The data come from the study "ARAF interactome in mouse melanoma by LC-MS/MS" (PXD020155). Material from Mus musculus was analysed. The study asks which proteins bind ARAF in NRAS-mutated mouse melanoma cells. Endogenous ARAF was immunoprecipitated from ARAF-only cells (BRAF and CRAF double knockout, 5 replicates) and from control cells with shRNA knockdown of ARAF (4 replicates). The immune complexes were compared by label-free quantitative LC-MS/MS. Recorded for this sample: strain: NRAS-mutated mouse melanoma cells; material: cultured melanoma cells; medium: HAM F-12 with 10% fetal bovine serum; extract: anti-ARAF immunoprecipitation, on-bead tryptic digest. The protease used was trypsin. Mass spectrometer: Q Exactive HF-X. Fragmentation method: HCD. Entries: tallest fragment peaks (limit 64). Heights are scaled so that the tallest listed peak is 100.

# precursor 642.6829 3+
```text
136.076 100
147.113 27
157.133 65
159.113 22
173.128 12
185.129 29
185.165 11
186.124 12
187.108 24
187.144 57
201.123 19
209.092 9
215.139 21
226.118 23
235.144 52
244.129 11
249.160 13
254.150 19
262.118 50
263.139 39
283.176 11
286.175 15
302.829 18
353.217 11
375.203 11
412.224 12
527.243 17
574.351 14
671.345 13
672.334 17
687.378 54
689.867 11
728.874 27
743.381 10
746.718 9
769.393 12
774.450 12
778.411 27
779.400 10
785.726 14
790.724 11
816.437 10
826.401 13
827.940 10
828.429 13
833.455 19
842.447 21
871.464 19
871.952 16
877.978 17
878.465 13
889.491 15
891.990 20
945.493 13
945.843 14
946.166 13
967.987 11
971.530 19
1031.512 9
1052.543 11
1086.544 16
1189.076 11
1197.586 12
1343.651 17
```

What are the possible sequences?
ALSVVLEQDGVQPWKEK
Assignment confidence: 0.99
Alternative assignments: none in contention

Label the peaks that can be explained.
- a2, 157.133
- y5, 687.378
- b2, 185.129
- y1, 147.113
- y12++, 728.874
- y13++, 778.411
- b3-H2O, 254.150
- y8, 971.530
- y15++, 871.464
- y11++, 672.334
- y11, 1343.651
- y9, 1086.544
- internal-SVV, 286.175
- y10-NH3, 1197.586
- y13-H2O++, 769.393
- b4-H2O, 353.217
- y14++, 827.940

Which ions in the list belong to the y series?
y1, y5, y8, y9, y11, y12, y13, y14 and y15.